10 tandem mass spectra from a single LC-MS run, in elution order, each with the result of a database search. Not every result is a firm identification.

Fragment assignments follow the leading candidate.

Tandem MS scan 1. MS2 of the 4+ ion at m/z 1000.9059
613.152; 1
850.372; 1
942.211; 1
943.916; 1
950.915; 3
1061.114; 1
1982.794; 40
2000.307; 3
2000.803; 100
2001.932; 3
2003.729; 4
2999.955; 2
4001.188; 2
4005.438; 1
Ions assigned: no assignments
Call: unassigned
Precursor neutral mass: 3999.594 Da

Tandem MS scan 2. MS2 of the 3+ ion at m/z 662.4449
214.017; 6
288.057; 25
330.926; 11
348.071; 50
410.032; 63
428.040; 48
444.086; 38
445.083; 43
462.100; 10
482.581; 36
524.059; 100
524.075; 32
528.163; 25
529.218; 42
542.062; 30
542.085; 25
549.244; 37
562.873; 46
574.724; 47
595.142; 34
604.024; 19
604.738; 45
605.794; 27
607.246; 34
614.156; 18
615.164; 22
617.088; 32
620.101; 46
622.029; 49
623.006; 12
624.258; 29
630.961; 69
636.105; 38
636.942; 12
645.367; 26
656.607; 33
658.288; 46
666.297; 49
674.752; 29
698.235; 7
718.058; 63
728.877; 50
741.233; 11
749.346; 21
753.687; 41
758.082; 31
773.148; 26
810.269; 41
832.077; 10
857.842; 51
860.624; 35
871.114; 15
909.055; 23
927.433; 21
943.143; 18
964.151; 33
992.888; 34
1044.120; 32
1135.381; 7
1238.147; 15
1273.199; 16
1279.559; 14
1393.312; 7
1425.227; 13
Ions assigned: no assignments
Call: unassigned
Precursor neutral mass: 1984.313 Da

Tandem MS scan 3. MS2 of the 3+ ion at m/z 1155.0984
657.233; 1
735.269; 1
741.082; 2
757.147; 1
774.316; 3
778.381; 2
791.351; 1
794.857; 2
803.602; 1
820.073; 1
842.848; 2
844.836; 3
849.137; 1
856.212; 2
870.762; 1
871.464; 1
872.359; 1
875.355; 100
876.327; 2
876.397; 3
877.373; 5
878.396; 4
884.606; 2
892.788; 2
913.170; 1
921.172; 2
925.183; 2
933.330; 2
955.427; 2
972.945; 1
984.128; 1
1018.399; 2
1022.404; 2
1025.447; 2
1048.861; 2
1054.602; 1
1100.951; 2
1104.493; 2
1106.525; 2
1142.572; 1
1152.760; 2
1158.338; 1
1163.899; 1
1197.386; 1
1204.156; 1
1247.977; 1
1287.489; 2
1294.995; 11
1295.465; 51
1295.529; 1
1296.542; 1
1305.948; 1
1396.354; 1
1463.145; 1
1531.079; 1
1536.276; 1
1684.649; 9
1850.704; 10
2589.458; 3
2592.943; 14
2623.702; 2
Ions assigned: no assignments
Call: unknown
Precursor neutral mass: 3462.273 Da

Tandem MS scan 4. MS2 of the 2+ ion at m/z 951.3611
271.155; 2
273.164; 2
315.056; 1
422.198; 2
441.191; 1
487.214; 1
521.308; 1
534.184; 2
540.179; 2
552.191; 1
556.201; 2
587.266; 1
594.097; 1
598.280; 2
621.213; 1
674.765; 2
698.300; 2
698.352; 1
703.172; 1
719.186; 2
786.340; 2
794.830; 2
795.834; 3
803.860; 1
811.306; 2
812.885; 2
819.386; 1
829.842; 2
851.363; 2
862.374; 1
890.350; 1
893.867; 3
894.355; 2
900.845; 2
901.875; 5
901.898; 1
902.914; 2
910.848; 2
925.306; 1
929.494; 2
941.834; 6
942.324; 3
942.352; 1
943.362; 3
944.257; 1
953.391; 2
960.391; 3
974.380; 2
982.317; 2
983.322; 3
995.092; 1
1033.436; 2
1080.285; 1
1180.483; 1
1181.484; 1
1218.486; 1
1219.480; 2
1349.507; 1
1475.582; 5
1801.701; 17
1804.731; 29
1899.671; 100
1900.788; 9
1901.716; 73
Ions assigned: no assignments
Call: no peptide assigned
Precursor neutral mass: 1900.708 Da

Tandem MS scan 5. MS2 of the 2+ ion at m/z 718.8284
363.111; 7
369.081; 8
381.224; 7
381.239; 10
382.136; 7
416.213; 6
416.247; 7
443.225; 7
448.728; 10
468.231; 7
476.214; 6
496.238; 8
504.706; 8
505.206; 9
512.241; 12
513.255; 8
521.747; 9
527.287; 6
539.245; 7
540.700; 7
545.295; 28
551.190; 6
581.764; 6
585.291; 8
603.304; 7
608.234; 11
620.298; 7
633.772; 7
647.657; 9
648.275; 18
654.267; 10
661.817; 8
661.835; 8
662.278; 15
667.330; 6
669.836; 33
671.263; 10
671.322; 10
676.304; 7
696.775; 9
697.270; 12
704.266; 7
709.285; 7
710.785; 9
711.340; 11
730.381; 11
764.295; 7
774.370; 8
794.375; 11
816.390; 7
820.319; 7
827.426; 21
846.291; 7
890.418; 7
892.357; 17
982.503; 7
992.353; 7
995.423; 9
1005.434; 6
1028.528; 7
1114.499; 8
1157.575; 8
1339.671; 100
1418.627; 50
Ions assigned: no assignments
Call: none found
Precursor neutral mass: 1435.642 Da

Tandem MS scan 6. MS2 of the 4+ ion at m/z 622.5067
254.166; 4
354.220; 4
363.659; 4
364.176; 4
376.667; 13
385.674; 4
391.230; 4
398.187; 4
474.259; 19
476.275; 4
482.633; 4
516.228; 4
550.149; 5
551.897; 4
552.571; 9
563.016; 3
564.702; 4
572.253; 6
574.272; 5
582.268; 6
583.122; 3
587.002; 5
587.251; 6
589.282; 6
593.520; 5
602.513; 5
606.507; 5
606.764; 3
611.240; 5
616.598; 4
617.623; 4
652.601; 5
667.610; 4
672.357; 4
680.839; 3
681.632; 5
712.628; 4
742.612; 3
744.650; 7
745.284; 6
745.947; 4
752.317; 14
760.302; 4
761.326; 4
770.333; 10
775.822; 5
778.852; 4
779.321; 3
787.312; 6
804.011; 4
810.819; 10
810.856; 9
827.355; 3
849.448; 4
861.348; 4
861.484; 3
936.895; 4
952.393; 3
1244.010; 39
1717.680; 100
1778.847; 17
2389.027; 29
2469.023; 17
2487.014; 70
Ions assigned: no assignments
Call: unknown
Precursor neutral mass: 2485.998 Da

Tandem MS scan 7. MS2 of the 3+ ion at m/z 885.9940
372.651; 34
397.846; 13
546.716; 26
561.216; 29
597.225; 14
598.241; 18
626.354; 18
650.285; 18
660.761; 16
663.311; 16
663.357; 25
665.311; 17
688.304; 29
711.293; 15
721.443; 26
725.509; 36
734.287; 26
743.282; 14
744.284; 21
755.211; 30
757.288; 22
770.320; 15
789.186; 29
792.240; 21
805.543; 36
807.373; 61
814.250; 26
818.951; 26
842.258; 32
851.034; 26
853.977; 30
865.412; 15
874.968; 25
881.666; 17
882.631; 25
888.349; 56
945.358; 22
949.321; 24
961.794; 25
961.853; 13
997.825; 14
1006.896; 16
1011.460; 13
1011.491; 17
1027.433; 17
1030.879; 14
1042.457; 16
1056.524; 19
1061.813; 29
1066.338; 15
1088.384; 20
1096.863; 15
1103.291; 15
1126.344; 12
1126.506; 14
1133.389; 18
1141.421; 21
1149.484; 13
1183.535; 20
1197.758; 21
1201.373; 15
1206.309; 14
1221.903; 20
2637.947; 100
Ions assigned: no assignments
Call: unassigned
Precursor neutral mass: 2654.960 Da

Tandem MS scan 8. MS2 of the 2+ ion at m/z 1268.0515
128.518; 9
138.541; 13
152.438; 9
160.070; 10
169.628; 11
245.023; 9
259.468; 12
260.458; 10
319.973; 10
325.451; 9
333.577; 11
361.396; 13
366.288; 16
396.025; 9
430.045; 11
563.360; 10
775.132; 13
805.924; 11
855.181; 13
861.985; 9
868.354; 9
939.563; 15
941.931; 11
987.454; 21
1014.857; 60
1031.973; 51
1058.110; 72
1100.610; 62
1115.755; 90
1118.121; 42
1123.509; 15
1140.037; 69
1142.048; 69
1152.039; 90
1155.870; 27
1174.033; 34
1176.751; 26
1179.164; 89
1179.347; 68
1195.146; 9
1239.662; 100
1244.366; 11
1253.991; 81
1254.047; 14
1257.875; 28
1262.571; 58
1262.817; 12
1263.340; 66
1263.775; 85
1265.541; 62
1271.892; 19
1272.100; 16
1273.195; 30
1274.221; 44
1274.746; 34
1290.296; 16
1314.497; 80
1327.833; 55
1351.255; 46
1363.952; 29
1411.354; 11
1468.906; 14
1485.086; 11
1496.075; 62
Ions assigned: no assignments
Call: no peptide assigned
Precursor neutral mass: 2534.088 Da

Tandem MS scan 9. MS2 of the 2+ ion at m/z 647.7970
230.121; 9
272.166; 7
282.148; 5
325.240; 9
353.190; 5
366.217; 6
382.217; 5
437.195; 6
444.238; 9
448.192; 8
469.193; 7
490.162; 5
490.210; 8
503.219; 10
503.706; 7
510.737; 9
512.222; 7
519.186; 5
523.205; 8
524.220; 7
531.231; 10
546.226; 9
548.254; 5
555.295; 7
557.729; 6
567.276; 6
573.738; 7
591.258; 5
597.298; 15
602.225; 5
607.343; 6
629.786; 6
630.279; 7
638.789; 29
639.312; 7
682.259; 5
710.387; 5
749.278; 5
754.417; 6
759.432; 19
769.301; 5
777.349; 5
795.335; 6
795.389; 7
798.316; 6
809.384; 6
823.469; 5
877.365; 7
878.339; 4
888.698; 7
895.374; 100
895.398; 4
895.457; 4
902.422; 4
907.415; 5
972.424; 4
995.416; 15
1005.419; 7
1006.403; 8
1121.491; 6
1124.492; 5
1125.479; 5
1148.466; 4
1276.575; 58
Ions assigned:
ion	m/z
y4	555.295
y5	798.316
y6	895.374
y6^2+	448.192
y7^2+	512.222
y8	1124.492
y9^2+	591.258
b9	1148.466
y6-NH3	878.339
y7-NH3	1006.403
y7-NH3^2+	503.706
precursor-H2O^2+	638.789
Call: LGTQPY[+79.9663]FFNK
Reliability: 95%
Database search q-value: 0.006
Precursor neutral mass: 1293.579 Da

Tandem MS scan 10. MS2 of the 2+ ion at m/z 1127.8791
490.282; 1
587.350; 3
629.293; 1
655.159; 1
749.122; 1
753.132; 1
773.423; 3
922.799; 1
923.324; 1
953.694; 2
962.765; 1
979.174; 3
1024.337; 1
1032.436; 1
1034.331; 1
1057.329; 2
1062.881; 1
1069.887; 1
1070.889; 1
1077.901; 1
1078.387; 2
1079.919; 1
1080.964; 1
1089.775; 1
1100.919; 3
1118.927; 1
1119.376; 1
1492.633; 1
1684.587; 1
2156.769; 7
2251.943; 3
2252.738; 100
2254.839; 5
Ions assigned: no assignments
Call: unassigned
Precursor neutral mass: 2253.744 Da

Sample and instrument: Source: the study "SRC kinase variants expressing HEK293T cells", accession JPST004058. Sample source (organism): Homo sapiens. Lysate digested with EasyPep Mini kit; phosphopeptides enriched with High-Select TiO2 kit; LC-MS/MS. Conditions of this sample: strain: HEK293T; material: cell lysate; extract: TiO2 phosphopeptide enrichment. Protease: trypsin.